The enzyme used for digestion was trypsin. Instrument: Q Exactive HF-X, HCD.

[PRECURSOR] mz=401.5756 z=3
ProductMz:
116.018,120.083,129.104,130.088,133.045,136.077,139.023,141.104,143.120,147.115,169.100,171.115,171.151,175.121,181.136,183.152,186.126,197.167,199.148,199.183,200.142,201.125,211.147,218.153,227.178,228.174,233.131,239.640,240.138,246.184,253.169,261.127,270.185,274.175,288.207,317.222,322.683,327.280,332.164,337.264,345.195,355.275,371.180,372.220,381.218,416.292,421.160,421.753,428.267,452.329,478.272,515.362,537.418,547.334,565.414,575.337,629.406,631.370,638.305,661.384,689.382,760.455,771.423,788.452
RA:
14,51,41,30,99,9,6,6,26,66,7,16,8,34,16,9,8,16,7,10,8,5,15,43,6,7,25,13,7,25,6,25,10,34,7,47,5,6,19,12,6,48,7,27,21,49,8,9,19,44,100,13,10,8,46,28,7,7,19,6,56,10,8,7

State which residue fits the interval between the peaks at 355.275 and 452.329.
The spacing comes out at 97.054. That corresponds to proline (P), residue mass 97.053.

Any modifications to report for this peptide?
Yes: carbamidomethylation on C6.

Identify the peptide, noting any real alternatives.
KIIPLC[Carbamidomethyl]PYAK, 99%

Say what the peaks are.
129.10 y1-H2O+, 130.09 y1-NH3+, 133.05 immonium C(cam), 136.08 immonium Y, 147.12 y1+, 200.14 y2-H2O+, 201.13 y2-NH3+, 218.15 y2+, 239.64 y4++, 327.28 a3+, 332.16 internal PYA, 337.26 b3-H2O+, 355.28 b3+, 371.18 internal PLC[Carbamidomethyl], 381.22 y3+, 421.16 internal C[Carbamidomethyl]PY, 452.33 b4+, 478.27 y4+, 537.42 a5+, 565.41 b5+, 638.31 y5+
Another precursor seems to contribute: LRGTFNVVAVK, charge 3, m/z 401.92; its peaks: 246.18 y2+, 317.22 y3+, 416.29 y4+, 428.27 b4+, 515.36 y5+, 575.34 b5+, 629.41 y6+, 689.38 b6+, 788.45 b7+